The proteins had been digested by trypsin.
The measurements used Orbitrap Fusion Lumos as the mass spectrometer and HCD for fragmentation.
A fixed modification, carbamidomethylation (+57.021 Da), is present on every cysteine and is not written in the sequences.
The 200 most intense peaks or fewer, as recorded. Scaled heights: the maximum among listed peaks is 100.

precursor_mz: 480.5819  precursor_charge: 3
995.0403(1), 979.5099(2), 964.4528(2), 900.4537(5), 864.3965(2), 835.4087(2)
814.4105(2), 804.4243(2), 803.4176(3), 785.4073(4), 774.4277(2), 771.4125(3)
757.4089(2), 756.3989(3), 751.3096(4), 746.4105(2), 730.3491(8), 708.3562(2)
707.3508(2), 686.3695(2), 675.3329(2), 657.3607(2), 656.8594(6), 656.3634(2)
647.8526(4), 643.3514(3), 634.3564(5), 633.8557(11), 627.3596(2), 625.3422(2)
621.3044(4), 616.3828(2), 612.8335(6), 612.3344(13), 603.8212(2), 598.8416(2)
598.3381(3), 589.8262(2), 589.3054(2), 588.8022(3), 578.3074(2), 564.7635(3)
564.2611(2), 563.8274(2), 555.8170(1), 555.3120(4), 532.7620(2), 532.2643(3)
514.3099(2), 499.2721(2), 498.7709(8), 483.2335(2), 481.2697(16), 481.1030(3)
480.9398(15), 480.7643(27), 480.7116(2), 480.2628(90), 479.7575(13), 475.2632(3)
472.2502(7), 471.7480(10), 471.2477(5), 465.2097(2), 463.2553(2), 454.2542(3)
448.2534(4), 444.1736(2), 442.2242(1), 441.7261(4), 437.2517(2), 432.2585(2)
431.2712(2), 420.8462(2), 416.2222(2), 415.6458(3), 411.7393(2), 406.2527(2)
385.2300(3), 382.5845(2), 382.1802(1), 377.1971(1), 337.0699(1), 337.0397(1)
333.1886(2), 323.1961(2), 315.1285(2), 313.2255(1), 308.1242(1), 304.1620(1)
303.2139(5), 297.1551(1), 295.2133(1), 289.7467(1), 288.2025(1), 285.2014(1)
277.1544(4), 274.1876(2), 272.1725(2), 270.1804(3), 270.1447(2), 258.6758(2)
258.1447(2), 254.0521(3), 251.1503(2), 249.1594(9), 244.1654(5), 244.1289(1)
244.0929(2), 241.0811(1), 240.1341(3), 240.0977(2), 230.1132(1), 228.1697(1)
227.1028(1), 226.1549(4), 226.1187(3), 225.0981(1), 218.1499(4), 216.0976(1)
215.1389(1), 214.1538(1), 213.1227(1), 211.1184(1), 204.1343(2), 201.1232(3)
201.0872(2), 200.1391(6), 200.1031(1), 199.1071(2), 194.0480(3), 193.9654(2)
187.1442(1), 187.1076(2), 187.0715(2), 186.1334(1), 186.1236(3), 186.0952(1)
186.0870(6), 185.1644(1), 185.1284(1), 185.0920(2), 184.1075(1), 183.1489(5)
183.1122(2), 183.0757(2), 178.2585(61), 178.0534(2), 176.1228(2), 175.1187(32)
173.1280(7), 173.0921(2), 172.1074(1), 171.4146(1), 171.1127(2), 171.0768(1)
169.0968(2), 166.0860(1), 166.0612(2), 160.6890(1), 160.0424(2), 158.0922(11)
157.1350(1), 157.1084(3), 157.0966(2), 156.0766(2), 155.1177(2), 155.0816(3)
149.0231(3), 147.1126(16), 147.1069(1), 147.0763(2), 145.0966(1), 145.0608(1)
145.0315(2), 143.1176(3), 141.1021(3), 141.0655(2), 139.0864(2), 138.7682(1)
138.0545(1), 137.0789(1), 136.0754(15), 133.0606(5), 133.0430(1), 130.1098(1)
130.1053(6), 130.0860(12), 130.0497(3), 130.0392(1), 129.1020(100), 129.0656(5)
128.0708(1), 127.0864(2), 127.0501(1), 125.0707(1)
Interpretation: AKLYEQEM[+15.9949]QKR (prob. 90%)
PTMs: oxidation on M8 | Elemental formula: C61H102N18O20S | Precursor error: +0.0 ppm | Matched intensity: 13% | Bonds covered: 9 of 10 | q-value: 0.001
Assignments:
136.08 → Imm-Y
137.08 → Imm-Y 13C
157.11 → y1-H2O
158.09 → y1-NH3
175.12 → y1
176.12 → y1 13C
183.11 → b2-NH3
200.14 → b2
285.20 → y2-H2O
295.21 → b3-H2O
303.21 → y2
313.23 → b3
431.27 → y3
514.31 → y4-CH4SO
532.26 → y8-CH4SO(2+)
532.76 → y8-CH4SO(2+) 13C
564.26 → y8(2+)
564.76 → y8(2+) 13C
578.31 → y4
643.35 → y5-CH4SO
707.35 → y5
708.36 → y5 13C
771.41 → y6-CH4SO
835.41 → y6
900.45 → y7-CH4SO
964.45 → y7